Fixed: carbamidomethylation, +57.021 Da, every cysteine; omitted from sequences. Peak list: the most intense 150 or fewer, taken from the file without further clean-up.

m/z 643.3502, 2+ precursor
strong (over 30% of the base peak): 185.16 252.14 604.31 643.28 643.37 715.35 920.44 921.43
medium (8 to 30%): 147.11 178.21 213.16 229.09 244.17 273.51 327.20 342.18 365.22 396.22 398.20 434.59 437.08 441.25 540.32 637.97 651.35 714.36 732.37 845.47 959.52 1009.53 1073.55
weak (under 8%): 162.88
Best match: LVNNIQPNM[Oxidation]VK, 0.99
Formula: C55H96N16O17S
Theoretical neutral mass: 1284.6860 Da
Precursor error: -0.1 ppm
Intensity explained: 45%
From protein: Transgelin (LOC113494779, A0A7E5VL65)
Residues: 65-75
Species: Trichoplusia ni
Measured neutral mass: 1284.686 Da
Stretches of unproven order: L1-V2, P7-V10
Matched peaks: y1 = 147.11; a2 = 185.16; b2 = 213.16; int NN = 229.09; b3 = 327.20; b4 = 441.25; y5-CH4SO = 540.32; y5 = 604.31; y6-NH3 = 715.35; y6 = 732.37; y7 = 845.47; y8 = 959.52; y9 = 1073.55

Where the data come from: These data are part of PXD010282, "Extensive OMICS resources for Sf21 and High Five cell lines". Organisms in this study: Spodoptera frugiperda and Trichoplusia ni. Conditions of this sample: strain: High Five; material: cells; extract: tryptic peptides, high pH reversed-phase prefractionated; method: MaxQuant Andromeda peak list, HCD FTMS. Enzyme used for proteolysis: trypsin. Fragment peaks have been charge-reduced to 1+ wherever their charge could be determined.